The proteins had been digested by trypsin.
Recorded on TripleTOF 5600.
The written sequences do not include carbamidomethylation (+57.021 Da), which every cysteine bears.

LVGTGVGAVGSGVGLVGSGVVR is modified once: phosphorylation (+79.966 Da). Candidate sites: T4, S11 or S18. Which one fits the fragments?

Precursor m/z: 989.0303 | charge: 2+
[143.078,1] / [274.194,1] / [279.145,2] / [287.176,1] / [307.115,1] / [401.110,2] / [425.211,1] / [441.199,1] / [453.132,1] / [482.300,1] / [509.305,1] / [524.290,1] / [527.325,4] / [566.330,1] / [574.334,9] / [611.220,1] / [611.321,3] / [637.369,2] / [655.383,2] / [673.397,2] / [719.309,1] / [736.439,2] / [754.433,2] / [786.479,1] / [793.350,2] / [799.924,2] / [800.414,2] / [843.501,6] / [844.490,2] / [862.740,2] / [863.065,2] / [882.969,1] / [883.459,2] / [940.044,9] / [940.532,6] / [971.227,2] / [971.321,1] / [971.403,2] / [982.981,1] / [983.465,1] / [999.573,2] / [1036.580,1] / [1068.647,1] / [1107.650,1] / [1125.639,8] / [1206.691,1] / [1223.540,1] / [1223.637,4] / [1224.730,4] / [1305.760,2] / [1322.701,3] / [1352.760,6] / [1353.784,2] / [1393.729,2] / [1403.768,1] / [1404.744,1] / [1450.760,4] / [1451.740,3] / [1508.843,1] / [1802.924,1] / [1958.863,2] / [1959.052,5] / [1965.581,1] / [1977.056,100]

It is on S11, making the peptide LVGTGVGAVGS(ph)GVGLVGSGVVR. Putting the modification on S11 matches b6 at 527.325, y13 at 1223.637 and y16 at 1450.760; putting it on T4 does not. Agreement with y6 at 574.334, y7 at 673.397 and y9 at 843.501 is found for S11 but not for S18.

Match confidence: 0.99
Annotated peaks: 274.19 y2 | 574.33 y6 | 673.40 y7 | 786.48 y8 | 843.50 y9 | 1223.64 y13 | 1322.70 y14 | 1393.73 y15 | 1450.76 y16 | 882.97 y20^2 | 527.33 b6 | 655.38 b8 | 754.43 b9 | 1802.92 b21 | 1125.64 y13-H3PO4 | 1224.73 y14-H3PO4 | 1352.76 y16-H3PO4 | 1508.84 y18-H3PO4 | 509.31 b6-H2O | 566.33 b7-H2O | 637.37 b8-H2O | 736.44 b9-H2O | 1036.58 b13-H3PO4 | 1206.69 b15-H3PO4 | 1305.76 b16-H3PO4 | 940.04 prec-H3PO4^2 | 1977.06 prec